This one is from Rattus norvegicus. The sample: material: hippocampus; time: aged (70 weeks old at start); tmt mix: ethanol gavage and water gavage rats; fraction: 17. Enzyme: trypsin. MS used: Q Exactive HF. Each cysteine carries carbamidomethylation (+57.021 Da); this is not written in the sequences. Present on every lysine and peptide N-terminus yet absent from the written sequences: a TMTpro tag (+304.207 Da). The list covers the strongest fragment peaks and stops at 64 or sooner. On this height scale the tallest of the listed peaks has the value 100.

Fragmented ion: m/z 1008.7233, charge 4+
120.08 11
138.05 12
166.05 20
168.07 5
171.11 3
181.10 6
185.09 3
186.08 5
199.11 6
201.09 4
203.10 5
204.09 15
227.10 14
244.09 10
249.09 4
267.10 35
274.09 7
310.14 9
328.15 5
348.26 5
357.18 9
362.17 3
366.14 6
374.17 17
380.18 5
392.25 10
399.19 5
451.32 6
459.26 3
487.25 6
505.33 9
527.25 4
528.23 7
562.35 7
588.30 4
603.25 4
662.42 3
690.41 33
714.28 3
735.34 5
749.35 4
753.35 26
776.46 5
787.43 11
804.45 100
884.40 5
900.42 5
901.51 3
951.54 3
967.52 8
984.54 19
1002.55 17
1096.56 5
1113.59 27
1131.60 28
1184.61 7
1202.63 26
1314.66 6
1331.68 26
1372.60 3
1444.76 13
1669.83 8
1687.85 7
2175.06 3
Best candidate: SLGQNPTEAELQDMINEVDADGNGTIDFPEFLTM(ox)
Match probability: 0.99
Formula: C166[13C]7H268N40[15N]2O64S2; Matched intensity: 85%; Precursor neutral mass: 4030.864 Da
Explained peaks:
120.08 11 imm. F
138.05 12 ?
166.05 20 y1
168.07 5 ?
171.11 3 int(LG)
181.10 6 int(PT-H2O)
185.09 3 ?
186.08 5 ?
199.11 6 int(PT)
201.09 4 int(EA)
203.10 5 y2-CH4SO
204.09 15 ?
227.10 14 int(PE)
244.09 10 int(QD)
249.09 4 y2-H2O
267.10 35 y2
274.09 7 ?
310.14 9 int(PTE-H2O)
328.15 5 int(PTE)
348.26 5 ?
357.18 9 int(LQD)
362.17 3 y3-H2O
366.14 6 ?
374.17 17 int(FPE)
380.18 5 y3
392.25 10 b1
399.19 5 int(PTEA)
451.32 6 ?
459.26 3 ?
487.25 6 int(PEFL)
505.33 9 b2
527.25 4 y4
528.23 7 int(PTEAE)
562.35 7 b3
588.30 4 int(PEFLT)
603.25 4 ?
662.42 3 a4
690.41 33 b4
714.28 3 ?
735.34 5 y6-H2O
749.35 4 ?
753.35 26 y6
776.46 5 a5
787.43 11 b5-NH3
804.45 100 b5
884.40 5 ?
900.42 5 y7
901.51 3 b6
951.54 3 ?
967.52 8 ?
984.54 19 b7-H2O
1002.55 17 b7
1096.56 5 ?
1113.59 27 b8-H2O
1131.60 28 b8
1184.61 7 b9-H2O
1202.63 26 b9
1314.66 6 b10-NH3
1331.68 26 b10
1372.60 3 ?
1444.76 13 b11
1669.83 8 b13-H2O
1687.85 7 b13
2175.06 3 b17